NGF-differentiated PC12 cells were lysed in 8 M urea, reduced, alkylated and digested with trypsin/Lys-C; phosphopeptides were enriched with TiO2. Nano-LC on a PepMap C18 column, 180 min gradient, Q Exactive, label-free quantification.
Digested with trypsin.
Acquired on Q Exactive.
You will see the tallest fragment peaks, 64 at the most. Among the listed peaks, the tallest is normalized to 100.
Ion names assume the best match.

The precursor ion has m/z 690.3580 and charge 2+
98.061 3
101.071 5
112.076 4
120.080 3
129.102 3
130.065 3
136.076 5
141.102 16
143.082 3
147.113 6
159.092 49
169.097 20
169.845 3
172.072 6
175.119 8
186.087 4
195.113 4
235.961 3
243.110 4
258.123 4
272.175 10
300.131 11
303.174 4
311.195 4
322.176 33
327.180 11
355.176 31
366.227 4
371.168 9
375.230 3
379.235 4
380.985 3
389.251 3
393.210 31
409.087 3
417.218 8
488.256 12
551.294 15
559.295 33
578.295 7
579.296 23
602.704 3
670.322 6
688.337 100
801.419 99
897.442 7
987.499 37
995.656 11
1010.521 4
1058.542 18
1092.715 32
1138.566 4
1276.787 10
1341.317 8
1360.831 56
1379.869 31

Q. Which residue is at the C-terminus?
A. Arginine [R].

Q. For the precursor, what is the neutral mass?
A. Take the m/z, subtract 1.00728, multiply what remains by 2, and you get 1378.701 Da.

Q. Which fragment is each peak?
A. Imm-Q 101.071; int PA-CO 141.102; int AA 143.082; Imm-W 159.092; int PA 169.097; y1 175.119; int AN 186.087; int NQ 243.110; int AW 258.123; y2 303.174; b3 322.176; int PAW 355.176; b4 393.210; y3 417.218; y4 488.256; a5 551.294; y5 559.295; y10++ 578.295; b5 579.296; y6-H2O 670.322; y6 688.337; y7 801.419; y8 987.499; y9 1058.542; y10-NH3 1138.566

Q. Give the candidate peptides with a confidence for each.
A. (pyro)-QLPAWIEAANQR
Match confidence: 0.99
Alternatives: none close